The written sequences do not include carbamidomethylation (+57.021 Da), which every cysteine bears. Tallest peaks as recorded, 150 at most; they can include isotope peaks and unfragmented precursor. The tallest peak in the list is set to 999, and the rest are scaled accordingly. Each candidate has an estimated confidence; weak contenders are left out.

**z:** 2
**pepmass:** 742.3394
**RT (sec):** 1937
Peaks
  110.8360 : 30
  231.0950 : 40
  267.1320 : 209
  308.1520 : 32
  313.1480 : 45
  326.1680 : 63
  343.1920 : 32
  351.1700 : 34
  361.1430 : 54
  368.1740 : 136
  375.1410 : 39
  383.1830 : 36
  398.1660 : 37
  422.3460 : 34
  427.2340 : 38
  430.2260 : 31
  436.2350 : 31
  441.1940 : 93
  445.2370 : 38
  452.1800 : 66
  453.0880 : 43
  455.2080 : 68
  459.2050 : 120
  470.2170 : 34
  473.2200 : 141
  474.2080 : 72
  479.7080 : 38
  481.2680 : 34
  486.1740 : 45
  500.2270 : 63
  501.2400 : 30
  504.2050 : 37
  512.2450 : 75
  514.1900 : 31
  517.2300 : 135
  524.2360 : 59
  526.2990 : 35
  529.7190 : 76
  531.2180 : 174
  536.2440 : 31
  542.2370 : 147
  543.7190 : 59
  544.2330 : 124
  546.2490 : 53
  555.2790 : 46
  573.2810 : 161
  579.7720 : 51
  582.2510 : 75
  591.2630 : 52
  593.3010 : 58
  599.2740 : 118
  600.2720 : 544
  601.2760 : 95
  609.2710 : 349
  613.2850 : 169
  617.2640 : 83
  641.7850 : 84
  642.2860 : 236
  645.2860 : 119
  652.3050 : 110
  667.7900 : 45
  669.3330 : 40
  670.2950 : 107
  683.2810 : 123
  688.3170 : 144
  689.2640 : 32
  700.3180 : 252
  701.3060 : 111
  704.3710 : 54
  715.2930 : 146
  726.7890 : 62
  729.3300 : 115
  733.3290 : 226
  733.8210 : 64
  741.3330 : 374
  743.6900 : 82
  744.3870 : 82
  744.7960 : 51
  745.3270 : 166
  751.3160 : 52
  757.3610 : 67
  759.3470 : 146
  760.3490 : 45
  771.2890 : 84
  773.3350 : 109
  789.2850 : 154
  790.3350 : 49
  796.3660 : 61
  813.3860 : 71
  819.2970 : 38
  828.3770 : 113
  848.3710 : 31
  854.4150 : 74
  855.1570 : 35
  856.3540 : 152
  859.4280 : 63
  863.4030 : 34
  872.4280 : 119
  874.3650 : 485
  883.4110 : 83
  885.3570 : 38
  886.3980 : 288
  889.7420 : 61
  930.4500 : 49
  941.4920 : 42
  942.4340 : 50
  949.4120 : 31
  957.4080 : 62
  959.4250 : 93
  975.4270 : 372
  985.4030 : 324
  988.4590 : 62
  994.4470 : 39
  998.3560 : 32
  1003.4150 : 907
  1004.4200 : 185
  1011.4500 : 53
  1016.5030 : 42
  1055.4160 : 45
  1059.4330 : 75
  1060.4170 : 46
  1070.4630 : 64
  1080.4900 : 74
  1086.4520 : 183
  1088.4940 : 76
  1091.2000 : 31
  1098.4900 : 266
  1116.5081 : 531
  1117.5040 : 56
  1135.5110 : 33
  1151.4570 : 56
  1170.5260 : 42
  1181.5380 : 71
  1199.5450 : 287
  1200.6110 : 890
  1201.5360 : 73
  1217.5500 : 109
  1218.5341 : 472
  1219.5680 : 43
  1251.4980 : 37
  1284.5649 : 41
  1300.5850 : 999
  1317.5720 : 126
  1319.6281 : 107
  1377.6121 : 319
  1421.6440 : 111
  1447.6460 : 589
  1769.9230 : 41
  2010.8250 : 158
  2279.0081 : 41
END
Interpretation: LTEEGASADEITTF
ID confidence: 99%
Molecular formula: C63H98N14O27
Calculated mass: 1482.6726 Da
Precursor mass error: -5.6 ppm
Matched intensity: 35%
Bond coverage: 8 of 13
Source protein: Translationally-controlled tumor protein homolog (PDIGIT_LOCUS9633, A0A9W4XQ00)
Observed mass: 1482.664 Da
Order not fixed by the main ion series: L1-E4, G5-A6, T13-F14
Explained peaks:
267.13 y2
368.17 y3
481.27 y4
796.37 y7
883.41 y8
1011.45 y10
473.22 b4
688.32 b7
759.35 b8
874.37 b9
1003.42 b10
1116.51 b11
1217.55 b12
326.17 b3-18
455.21 b4-18
512.25 b5-18
670.30 b7-18
856.35 b9-18
985.40 b10-18
1098.49 b11-18
1199.55 b12-18
1300.59 b13-18
975.43 a10
733.33 precursor-18^2
733.82 precursor-17^2
459.21 internal DEIT
760.35 b8 iso1
1004.42 b10 iso1
1117.50 b11 iso1

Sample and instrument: Taxonomy: Periconia digitata. Conditions of this sample: strain: Y3 (CNCM I-4278); material: mycelium. Digest: trypsin. The mass spectrometer was timsTOF Pro.